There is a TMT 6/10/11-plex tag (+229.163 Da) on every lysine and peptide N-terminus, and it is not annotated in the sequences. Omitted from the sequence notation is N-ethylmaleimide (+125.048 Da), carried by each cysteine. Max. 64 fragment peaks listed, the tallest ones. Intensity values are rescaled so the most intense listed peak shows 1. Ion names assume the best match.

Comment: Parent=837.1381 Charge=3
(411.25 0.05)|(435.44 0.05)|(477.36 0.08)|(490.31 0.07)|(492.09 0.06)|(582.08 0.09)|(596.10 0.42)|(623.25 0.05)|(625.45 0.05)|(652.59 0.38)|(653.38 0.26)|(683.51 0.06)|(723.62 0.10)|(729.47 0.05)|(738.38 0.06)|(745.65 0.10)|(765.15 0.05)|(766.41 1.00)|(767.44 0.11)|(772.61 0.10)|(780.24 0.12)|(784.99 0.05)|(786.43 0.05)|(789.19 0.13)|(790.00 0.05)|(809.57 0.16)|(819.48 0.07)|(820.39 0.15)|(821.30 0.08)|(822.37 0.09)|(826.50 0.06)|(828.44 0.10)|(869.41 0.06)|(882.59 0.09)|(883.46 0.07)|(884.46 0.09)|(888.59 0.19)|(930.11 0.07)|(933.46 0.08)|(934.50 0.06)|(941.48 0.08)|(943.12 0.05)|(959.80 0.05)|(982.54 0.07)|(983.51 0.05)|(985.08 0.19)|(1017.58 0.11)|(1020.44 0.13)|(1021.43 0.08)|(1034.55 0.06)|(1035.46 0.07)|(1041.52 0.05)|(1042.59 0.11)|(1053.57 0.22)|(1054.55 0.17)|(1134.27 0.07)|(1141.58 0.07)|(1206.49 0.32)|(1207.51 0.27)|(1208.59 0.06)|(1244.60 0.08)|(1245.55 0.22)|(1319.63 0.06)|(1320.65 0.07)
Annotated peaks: [(596.10, "b10(2+)"), (652.59, "b11(2+)"), (1206.49, "y7"), (1207.51, "y7 iso1"), (1053.57, "b9"), (1054.55, "b9 iso1"), (820.39, "y4"), (1020.44, "y6"), (789.19, "b13(2+)"), (745.65, "b12(2+)"), (821.30, "y4 iso1"), (477.36, "y2"), (933.46, "y5"), (1021.43, "y6 iso1"), (982.54, "b8"), (738.38, "b6-H2O"), (869.41, "b7"), (1319.63, "y8"), (983.51, "b8 iso1")]
Top hit: TGLPSALLAHIWSLCDTK
Confidence: 99%
Lower-ranked matches: none found
Modifications: only the fixed ones | Formula: C109[13C]8H187N25[15N]2O31S | Share of listed intensity explained: 38% | Bonds covered: 9 of 17 | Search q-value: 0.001 | Protein match: Epidermal growth factor receptor substrate 15 (Eps15, P42567) | Protein positions: 255-272 | Species: Mus musculus | Residues the ladder does not order: T1-L7, C15-D16, T17-K18

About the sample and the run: The material is from Mus musculus. The protein sample was treated with trypsin for digestion. How were the spectra acquired? On LTQ Orbitrap Velos, using CID. Low-resolution MS/MS; allow 0.5 m/z on fragment masses.